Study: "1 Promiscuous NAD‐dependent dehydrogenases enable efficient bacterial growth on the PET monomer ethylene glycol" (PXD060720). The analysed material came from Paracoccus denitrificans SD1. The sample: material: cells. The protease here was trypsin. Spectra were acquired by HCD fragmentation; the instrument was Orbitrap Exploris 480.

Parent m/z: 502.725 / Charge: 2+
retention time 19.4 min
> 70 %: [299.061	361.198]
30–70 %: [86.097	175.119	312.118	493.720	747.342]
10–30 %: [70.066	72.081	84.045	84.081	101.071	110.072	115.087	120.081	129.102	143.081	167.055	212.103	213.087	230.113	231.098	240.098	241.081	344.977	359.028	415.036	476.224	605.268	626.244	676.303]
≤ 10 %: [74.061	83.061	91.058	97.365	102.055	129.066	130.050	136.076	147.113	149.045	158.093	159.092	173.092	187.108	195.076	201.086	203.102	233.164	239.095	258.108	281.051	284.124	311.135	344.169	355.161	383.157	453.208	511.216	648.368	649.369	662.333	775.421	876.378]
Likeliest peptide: QEAAEDWR, high
PTMs: none
Formula: C42H61N13O16
Calculated monoisotopic mass: 1003.4359 Da
Cleavages seen: 7 of 7
Protein: PD-(D/E)XK motif protein (Pden_2089, A1B3T7)
Protein positions: 19-26
Organism: Paracoccus denitrificans
Neutral mass: 1003.435 Da
Assignments: imm(E-H2O) at 84.045; a1 at 101.071; imm(E) at 102.055; int(AA-CO) at 115.087; int(AA) at 143.081; y1-NH3 at 158.093; imm(W) at 159.092; int(EA-CO) at 173.092; y1 at 175.119; int(EA) at 201.086; a2 at 230.113; b2-H2O at 240.098; b2-NH3 at 241.081; b2 at 258.108; b3-H2O at 311.135; b3-NH3 at 312.118; y2-NH3 at 344.169; y2 at 361.198; b4-NH3 at 383.157; y3 at 476.224; prec-H2O^2+ at 493.720; b5-H2O at 511.216; y4 at 605.268; b6-H2O at 626.244; y5 at 676.303; y6 at 747.342; y7 at 876.378